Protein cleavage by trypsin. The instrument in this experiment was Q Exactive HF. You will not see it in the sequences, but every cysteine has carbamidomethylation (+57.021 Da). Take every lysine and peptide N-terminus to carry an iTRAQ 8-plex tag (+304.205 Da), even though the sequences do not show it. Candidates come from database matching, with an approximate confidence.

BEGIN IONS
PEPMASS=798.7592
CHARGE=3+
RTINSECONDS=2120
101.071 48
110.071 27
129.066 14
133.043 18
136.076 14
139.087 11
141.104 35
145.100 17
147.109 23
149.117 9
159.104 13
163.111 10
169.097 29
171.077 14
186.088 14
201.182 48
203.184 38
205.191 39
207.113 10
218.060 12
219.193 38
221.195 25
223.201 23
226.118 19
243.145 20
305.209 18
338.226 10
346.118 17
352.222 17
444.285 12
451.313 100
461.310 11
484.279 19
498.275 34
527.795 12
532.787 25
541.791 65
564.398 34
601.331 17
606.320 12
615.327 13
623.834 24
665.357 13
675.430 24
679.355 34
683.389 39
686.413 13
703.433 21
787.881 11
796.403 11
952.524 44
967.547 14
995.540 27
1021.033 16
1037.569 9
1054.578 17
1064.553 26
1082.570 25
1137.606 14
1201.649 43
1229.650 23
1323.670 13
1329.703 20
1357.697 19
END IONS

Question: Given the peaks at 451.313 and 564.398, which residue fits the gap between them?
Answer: Gap: 113.085 | Match: leucine or isoleucine (L/I) | Residue mass: 113.084

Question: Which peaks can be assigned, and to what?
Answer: 451.313 (y_1); 541.791 (b_6++); 101.071 (imm(Q)); 1201.649 (a_7); 564.398 (y_2); 498.275 (b_5++); 679.355 (b_8++); 995.540 (b_5); 1064.553 (b_6-H2O); 532.787 (b_6-H2O++); 1082.570 (b_6); 675.430 (y_3-NH3); 1229.650 (b_7); 703.433 (b_3); 1329.703 (a_8); 1357.697 (b_8); 133.043 (imm(C(cam))); 305.209 (whole tag); 1054.578 (a_6); 346.118 (internal-QCG); 352.222 (b_3++); 967.547 (a_5); 136.076 (imm(Y)); 686.413 (b_3-NH3); 615.327 (b_7++); 606.320 (b_7-H2O++); 461.310 (b_1); 787.881 (b_10++); 338.226 (y_3-NH3++); 1037.569 (y_6)

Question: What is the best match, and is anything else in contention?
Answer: RLEYESFQCGQQIK
Reliability: 99%

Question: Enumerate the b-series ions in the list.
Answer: b1, b3, b5, b6, b7, b8 and b10.

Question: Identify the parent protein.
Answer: Protein GOLM2 (A0A8C2NR22), residues 176 to 189 (not unique: other genes encoding it, 2).

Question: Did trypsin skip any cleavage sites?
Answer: Count: 1. Location: after R1.